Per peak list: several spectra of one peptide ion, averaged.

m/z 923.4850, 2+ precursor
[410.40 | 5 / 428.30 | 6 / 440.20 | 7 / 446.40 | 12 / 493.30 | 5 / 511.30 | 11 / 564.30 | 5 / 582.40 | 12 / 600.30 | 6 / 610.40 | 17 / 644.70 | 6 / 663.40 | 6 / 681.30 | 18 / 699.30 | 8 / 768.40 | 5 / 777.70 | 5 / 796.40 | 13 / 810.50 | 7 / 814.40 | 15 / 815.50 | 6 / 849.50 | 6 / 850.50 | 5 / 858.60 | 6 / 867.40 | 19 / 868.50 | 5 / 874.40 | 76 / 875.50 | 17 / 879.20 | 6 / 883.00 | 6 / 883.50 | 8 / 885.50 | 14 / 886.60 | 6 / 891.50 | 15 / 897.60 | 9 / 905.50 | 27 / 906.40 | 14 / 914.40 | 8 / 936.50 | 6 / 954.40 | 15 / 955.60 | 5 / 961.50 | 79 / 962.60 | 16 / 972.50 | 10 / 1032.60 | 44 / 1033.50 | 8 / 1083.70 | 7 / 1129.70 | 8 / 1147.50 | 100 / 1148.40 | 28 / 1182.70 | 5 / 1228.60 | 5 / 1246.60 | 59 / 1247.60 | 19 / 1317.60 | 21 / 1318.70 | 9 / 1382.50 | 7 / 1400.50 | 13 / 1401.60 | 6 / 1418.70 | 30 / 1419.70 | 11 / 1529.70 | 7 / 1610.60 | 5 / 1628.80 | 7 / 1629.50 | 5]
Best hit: LGASVTAVDASPM[Oxidation]AIEVAK (99%)
Modified residues: oxidation on M13
Elemental formula: C79H136N20O28S
Bonds covered: 10 of 18
Source protein: Ubiquinone biosynthesis O-methyltransferase, mitochondrial (coq3, O74421)
Organism: Schizosaccharomyces pombe
Stretches of unproven order: L1-V5, P12-I15, A18-K19
Fragment matches:
[410.40 | 5 (unassigned) / 428.30 | 6 (unassigned) / 440.20 | 7 (unassigned) / 446.40 | 12 (y4) / 493.30 | 5 (unassigned) / 511.30 | 11 (b6-H2O) / 564.30 | 5 (unassigned) / 582.40 | 12 (b7-H2O) / 600.30 | 6 (b7) / 610.40 | 17 (unassigned) / 644.70 | 6 (unassigned) / 663.40 | 6 (unassigned) / 681.30 | 18 (b8-H2O) / 699.30 | 8 (b8) / 768.40 | 5 (unassigned) / 777.70 | 5 (unassigned) / 796.40 | 13 (b9-H2O) / 810.50 | 7 (unassigned) / 814.40 | 15 (b9) / 815.50 | 6 (b9 isotope) / 849.50 | 6 (unassigned) / 850.50 | 5 (unassigned) / 858.60 | 6 (unassigned) / 867.40 | 19 (b10-H2O) / 868.50 | 5 (b10-H2O isotope) / 874.40 | 76 (y8) / 875.50 | 17 (y8 isotope) / 879.20 | 6 (unassigned) / 883.00 | 6 (unassigned) / 883.50 | 8 (unassigned) / 885.50 | 14 (b10) / 886.60 | 6 (b10 isotope) / 891.50 | 15 (unassigned) / 897.60 | 9 (unassigned) / 905.50 | 27 (unassigned) / 906.40 | 14 (unassigned) / 914.40 | 8 (unassigned) / 936.50 | 6 (unassigned) / 954.40 | 15 (b11-H2O) / 955.60 | 5 (b11-H2O isotope) / 961.50 | 79 (y9) / 962.60 | 16 (y9 isotope) / 972.50 | 10 (b11) / 1032.60 | 44 (y10) / 1033.50 | 8 (y10 isotope) / 1083.70 | 7 (unassigned) / 1129.70 | 8 (unassigned) / 1147.50 | 100 (y11) / 1148.40 | 28 (y11 isotope) / 1182.70 | 5 (unassigned) / 1228.60 | 5 (y12-H2O) / 1246.60 | 59 (y12) / 1247.60 | 19 (y12 isotope) / 1317.60 | 21 (y13) / 1318.70 | 9 (y13 isotope) / 1382.50 | 7 (unassigned) / 1400.50 | 13 (unassigned) / 1401.60 | 6 (unassigned) / 1418.70 | 30 (y14) / 1419.70 | 11 (y14 isotope) / 1529.70 | 7 (b16) / 1610.60 | 5 (unassigned) / 1628.80 | 7 (b17) / 1629.50 | 5 (unassigned)]

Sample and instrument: Derived from Schizosaccharomyces pombe. Fragmentation = CID. MS2 resolution: low (0.5 m/z tolerance).